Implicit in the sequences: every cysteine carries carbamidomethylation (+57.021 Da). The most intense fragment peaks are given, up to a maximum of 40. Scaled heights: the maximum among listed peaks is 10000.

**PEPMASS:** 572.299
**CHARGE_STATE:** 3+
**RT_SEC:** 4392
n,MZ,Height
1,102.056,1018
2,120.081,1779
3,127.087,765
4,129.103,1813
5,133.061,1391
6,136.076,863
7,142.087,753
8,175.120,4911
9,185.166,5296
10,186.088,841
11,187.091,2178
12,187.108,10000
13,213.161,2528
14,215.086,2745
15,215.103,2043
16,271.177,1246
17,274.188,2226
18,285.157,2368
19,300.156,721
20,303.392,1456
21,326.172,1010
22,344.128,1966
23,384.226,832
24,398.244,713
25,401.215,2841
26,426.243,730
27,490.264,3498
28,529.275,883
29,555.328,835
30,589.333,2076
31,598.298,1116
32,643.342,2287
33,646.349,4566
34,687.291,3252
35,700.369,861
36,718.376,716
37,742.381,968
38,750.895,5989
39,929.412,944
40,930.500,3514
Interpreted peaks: [(175.120, "y1 +R"), (274.188, "y2 +V"), (490.264, "y4 +SE"), (589.333, "y5 +V"), (718.376, "y6 +E"), (700.369, "y12 2+"), (750.895, "y13 2+ +T"), (215.103, "b2 +DV"), (742.381, "y13-NH3 2+"), (187.108, "a2"), (102.056, "Imm-E")]
Assignment: DVTLRPNSNEVSEVR
Match probability: 99%
Alternatives: none found
Modified residues: none; Formula: C70H119N23O27; Monoisotopic mass: 1713.8646 Da; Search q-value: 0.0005; Order not shown by the fragments: D1-V2, L4-N9, S12-E13

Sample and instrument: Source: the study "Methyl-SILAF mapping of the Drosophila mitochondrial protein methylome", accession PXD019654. The sample originates from Drosophila melanogaster. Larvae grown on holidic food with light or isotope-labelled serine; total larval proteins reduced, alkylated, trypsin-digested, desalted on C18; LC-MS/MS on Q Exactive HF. Peptides were generated by digestion with trypsin. The data were collected using HCD fragmentation.